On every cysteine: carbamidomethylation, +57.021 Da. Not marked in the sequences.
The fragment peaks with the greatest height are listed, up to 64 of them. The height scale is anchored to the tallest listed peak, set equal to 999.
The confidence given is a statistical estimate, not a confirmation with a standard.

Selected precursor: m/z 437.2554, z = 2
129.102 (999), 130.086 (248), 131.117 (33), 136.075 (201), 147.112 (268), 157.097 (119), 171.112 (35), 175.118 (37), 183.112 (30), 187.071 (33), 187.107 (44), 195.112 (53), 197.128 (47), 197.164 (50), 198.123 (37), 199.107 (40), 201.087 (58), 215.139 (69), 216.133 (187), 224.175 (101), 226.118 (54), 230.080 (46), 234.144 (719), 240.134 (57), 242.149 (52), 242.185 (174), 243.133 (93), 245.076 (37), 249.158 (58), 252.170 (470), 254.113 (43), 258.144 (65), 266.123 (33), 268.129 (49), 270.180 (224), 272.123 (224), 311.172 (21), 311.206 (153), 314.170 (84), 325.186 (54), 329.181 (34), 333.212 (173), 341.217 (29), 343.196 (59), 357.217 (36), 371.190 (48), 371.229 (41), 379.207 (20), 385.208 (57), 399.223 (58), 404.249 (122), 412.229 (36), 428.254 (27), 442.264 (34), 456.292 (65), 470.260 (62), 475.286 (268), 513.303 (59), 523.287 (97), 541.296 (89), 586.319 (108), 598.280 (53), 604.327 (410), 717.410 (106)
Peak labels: [(147.112, "y1 +K"), (234.144, "y2 +S"), (333.212, "y3 +V"), (404.249, "y4 +A"), (475.286, "y5 +A"), (604.327, "y6 +E"), (717.410, "y7 +L"), (157.097, "b1 +[Formyl]-K"), (270.180, "b2 +L"), (399.223, "b3 +E"), (470.260, "b4 +A"), (541.296, "b5 +A"), (130.086, "y1-NH3"), (216.133, "y2-H2O"), (586.319, "y6-H2O"), (252.170, "b2-H2O"), (523.287, "b5-H2O"), (129.102, "a1"), (242.185, "a2"), (371.229, "a3"), (442.264, "a4"), (513.303, "a5"), (171.112, "int(AV)"), (187.107, "int(VS)"), (201.087, "int(EA)"), (215.139, "int(LE-CO)"), (240.134, "int(AVS-H2O)"), (242.149, "int(AAV)"), (243.133, "int(LE)"), (254.113, "int(EAA-H2O)"), (258.144, "int(AVS)"), (272.123, "int(EAA)"), (314.170, "int(LEA)"), (329.181, "int(AAVS)"), (371.190, "int(EAAV)"), (385.208, "int(LEAA)")]
Match: [Formyl]-KLEAAVSK
Probability: 0.45
Other possibilities: K[Formyl]LEAAVSK (prob. 0.45)
The peaks do not settle the modification site.

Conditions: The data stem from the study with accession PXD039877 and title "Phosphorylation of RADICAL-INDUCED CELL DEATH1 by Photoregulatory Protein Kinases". Taxonomy: Arabidopsis thaliana. The study asks which kinases phosphorylate the plant transcriptional co-regulator RCD1 and where. Recombinant GST-RCD1 was phosphorylated in vitro by each of four photoregulatory protein kinases (PPK1-4) or left without kinase, and phosphopeptides were mapped by LC-MS/MS; an in vivo immunoprecipitate of RCD1 from Arabidopsis was also analysed. Conditions of this sample: material: recombinant GST-RCD1 protein; treatment: in vitro kinase assay with GST-PPK1; extract: TiO2 phosphopeptide enrichment. Proteolysis: trypsin. The fragmentation method was HCD, and the measurements were made on Q Exactive HF.